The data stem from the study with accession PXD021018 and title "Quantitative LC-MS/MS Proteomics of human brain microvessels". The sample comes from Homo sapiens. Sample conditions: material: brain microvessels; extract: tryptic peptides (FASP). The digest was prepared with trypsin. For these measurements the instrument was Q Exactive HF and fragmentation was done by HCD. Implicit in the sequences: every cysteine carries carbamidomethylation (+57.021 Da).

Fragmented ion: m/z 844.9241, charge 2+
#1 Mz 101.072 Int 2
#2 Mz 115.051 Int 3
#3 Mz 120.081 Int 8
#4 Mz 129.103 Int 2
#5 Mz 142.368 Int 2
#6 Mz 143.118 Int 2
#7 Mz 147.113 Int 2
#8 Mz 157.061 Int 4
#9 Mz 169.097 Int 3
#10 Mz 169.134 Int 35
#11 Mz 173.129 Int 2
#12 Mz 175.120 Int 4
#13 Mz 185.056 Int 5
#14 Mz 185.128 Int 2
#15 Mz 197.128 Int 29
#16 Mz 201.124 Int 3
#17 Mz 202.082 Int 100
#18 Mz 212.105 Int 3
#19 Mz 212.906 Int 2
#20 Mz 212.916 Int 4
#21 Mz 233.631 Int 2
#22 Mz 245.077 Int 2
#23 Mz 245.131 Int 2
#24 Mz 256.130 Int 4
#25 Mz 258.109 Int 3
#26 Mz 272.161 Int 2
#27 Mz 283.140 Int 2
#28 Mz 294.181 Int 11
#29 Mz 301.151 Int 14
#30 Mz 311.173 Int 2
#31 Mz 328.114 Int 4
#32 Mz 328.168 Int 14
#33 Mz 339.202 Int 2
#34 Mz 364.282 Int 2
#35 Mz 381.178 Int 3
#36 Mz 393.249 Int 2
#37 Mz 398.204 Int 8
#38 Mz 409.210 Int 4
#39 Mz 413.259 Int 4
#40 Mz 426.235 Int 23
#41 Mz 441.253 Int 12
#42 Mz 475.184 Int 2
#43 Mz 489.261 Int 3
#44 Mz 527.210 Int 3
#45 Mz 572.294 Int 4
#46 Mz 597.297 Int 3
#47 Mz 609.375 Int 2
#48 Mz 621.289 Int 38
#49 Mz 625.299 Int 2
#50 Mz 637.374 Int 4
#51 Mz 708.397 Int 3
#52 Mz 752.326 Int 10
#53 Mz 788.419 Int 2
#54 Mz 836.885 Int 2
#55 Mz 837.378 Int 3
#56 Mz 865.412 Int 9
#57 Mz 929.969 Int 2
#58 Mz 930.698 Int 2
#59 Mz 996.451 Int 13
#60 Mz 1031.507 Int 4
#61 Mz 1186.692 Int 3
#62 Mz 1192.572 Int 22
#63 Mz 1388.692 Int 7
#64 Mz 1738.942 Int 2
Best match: SNVPVPVMLMPDDFK, probability 0.99
Calculated monoisotopic mass: 1687.8314 Da
Mass error: +1.4 ppm
Backbone bonds with an ion: 11 of 14
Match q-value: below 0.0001
Source protein: Phosphatidylinositol 5-phosphate 4-kinase type-2 beta (PIP4K2B, P78356)
Position in protein: 58-72
Protein's organism: Homo sapiens
Neutral mass: 1687.834 Da
Order not shown by the fragments: S1-N2, P6-V7, P11-D12
Annotated peaks: 120.081: imm F | 129.103: y1-H2O | 147.113: y1 | 169.134: VP-CO internal | 185.056: b2-NH3 | 197.128: VP internal | 202.082: b2 | 245.131: ML internal | 283.140: b3-H2O | 294.181: y2 | 301.151: b3 | 311.173: NVP internal | 328.114: PDD internal | 328.168: PVM internal | 381.178: b4-NH3 | 393.249: VPVP internal | 398.204: b4 | 409.210: y3 | 441.253: PVML internal | 475.184: PDDF internal | 572.294: PVMLM internal | 621.289: y5 | 637.374: PVPVML internal | 752.326: y6 | 865.412: y7 | 996.451: y8 | 1192.572: y10 | 1388.692: y12